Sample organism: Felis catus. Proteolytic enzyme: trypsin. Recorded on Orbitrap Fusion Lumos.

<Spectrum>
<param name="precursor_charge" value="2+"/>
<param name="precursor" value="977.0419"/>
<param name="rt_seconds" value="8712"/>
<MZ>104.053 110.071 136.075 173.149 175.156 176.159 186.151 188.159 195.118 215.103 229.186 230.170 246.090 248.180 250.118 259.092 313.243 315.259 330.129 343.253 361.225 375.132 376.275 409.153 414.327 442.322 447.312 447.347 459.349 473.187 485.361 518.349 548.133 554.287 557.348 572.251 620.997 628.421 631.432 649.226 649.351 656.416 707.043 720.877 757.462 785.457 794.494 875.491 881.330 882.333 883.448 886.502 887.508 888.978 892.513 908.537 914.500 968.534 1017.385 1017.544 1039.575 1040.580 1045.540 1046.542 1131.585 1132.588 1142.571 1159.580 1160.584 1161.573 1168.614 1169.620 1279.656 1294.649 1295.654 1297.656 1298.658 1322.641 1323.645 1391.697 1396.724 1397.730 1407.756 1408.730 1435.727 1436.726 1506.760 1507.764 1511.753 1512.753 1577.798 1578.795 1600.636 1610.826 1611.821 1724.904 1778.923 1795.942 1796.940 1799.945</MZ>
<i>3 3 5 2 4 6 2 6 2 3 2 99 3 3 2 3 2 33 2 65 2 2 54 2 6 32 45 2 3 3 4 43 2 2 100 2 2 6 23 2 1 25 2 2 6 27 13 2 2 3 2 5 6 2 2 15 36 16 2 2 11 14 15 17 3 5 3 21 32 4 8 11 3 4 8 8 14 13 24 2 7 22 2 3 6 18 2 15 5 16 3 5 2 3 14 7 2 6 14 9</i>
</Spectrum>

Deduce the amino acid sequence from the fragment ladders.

With m/z 977.0419 and charge 2+, the precursor has a neutral mass of 1952.069 Da.

Reading the y ions from the C-terminus, with water plus a proton (19.018) as the start:
y1 376.275: +357.257 = K(+229.16)
y2 447.312: +71.037 = A
y3 518.349: +71.037 = A
y4 631.432: +113.083 = L/I
y5 794.494: +163.062 = Y
y6 908.537: +114.043 = N
y7 1039.575: +131.038 = M
y8 1168.614: +129.039 = E
y9 1297.656: +129.042 = E
y10 1396.724: +99.068 = V
y11 1511.753: +115.029 = D
y12 1610.826: +99.073 = V
Last y ion to MH+: 342.25 = L/I with the terminal +229.16

With a proton (1.007) as the starting point, the b ladder from the N-terminus reads:
b1 343.253: +342.246 = L/I with the terminal +229.16
b2 442.322: +99.069 = V
b3 557.348: +115.026 = D
b4 656.416: +99.068 = V
b5 785.457: +129.041 = E
b6 914.500: +129.043 = E
b7 1045.540: +131.040 = M
b8 1159.580: +114.040 = N
b9 1322.641: +163.061 = Y
b10 1435.727: +113.086 = L/I
b11 1506.760: +71.033 = A
b12 1577.798: +71.038 = A
Delta (MH+ - H2O - last b): 357.27 = K(+229.16)

(tmt)-LVDVEEMNYLAAK(tmt), calculated mass 1952.069 Da, is the peptide that was matched. Note that the steps do not separate L from I.

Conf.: very strong, 99%
Interpreted peaks: 557.348 -> b3 | 230.170 -> tag ion | 343.253 -> b1 | 376.275 -> y1 | 447.312 -> y2 | 518.349 -> y3 | 914.500 -> b6 | 315.259 -> a1 | 442.322 -> b2 | 785.457 -> b5 | 656.416 -> b4 | 631.432 -> y4 | 1159.580 -> b8 | 1046.542 -> b7 13C | 968.534 -> p-17^2 | 1045.540 -> b7 | 908.537 -> y6 | 1040.580 -> y7 13C | 794.494 -> y5 | 1322.641 -> b9 | 1039.575 -> y7 | 1168.614 -> y8 | 1297.656 -> y9 | 1396.724 -> y10 | 414.327 -> a2 | 757.462 -> a5 | 628.421 -> a4 | 1435.727 -> b10 | 1578.795 -> b12 13C | 886.502 -> a6 | 136.075 -> immonium Y | 1511.753 -> y11 | 1294.649 -> a9 | 1610.826 -> y12 | 1577.798 -> b12 | 473.187 -> int. DVEE | 1279.656 -> y9-18 | 1131.585 -> a8 | 104.053 -> immonium M | 246.090 -> int. MN | 215.103 -> int. VD | 259.092 -> int. EE | 1506.760 -> b11 | 1017.544 -> a7 | 409.153 -> int. MNY | 375.132 -> int. EMN